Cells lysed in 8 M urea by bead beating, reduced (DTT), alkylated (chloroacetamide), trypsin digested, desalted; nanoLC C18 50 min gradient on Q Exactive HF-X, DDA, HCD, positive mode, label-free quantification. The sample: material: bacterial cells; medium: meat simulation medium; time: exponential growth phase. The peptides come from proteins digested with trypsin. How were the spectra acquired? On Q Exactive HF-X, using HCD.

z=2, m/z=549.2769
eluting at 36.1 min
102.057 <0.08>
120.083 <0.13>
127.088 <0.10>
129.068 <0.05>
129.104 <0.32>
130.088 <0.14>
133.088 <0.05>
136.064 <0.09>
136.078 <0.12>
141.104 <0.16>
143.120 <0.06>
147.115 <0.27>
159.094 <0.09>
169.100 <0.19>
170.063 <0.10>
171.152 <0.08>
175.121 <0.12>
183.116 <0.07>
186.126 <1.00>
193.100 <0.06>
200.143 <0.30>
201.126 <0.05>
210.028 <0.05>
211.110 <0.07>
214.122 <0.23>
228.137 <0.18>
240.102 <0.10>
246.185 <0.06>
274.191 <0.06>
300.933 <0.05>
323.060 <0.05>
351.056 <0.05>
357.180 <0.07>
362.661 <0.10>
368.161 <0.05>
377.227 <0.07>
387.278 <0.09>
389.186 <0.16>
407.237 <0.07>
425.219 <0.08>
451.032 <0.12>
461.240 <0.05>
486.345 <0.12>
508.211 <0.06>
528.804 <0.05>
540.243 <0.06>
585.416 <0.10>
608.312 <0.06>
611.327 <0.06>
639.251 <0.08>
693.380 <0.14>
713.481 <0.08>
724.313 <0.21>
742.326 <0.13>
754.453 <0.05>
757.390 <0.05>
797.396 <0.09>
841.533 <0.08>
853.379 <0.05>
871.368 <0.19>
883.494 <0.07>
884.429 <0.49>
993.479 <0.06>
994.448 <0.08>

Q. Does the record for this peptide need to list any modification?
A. Negative.

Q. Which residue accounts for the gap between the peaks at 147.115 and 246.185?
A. They sit 99.070 apart, and that matches valine (V) (residue mass 99.068).

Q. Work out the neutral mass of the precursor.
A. The m/z less the proton mass (1.00728), all multiplied by 2, is 1096.539 Da.

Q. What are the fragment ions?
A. 186.126 a2; 884.429 y8; 129.104 y1-H2O; 147.115 y1; 214.122 b2; 130.088 y1-NH3; 136.078 immonium Y; 797.396 y7; 102.057 immonium E; 377.227 y3; 246.185 y2; 611.327 y5

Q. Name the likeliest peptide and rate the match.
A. NVSGEYAMVK
How sure: 0.99

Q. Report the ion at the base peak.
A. m/z 186.126 is labelled a2, which refers to the first 2 residues (NV), charge 1+, minus CO.